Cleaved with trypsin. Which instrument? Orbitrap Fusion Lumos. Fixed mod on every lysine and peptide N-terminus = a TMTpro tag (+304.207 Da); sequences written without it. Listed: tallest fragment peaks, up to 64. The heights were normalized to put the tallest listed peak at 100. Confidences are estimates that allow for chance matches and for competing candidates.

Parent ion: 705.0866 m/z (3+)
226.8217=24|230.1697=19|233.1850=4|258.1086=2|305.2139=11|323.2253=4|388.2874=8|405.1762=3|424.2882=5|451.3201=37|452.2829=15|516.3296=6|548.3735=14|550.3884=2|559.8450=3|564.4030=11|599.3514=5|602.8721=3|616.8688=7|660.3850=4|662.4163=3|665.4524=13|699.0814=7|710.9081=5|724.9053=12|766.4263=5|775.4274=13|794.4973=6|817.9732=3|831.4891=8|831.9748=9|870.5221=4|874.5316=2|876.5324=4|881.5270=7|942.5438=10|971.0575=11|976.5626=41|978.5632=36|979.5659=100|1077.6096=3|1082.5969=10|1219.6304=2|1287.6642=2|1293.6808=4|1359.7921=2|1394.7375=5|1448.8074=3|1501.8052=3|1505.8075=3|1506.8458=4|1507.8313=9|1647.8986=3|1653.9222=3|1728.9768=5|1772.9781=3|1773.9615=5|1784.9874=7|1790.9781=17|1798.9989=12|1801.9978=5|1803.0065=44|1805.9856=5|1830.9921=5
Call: FFKSNSETIK, probability 99%
PTMs: only the fixed ones; Calculated mass: 2112.2401 Da; Precursor error: -1.0 ppm; Share of listed intensity explained: 30%; Cleavages seen: 9 of 9; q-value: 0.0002; Precursor neutral mass: 2112.238 Da; Order not fixed by the main ion series: none
Annotation:
* 451.3201 = y1+
* 452.2829 = b1+
* 665.4524 = y3+
* 775.4274 = b8++
* 724.9053 = b7++
* 564.4030 = y2+
* 305.2139 = intact tag
* 1082.5969 = y7+
* 831.9748 = b9++
* 831.4891 = y9++
* 699.0814 = parent-H2O+++
* 881.5270 = y5+
* 616.8688 = b5++
* 516.3296 = b3++
* 794.4973 = y4+
* 599.3514 = b2+
* 424.2882 = a1+
* 766.4263 = b8-H2O++
* 660.3850 = b6++
* 1448.8074 = b7+
* 559.8450 = b4++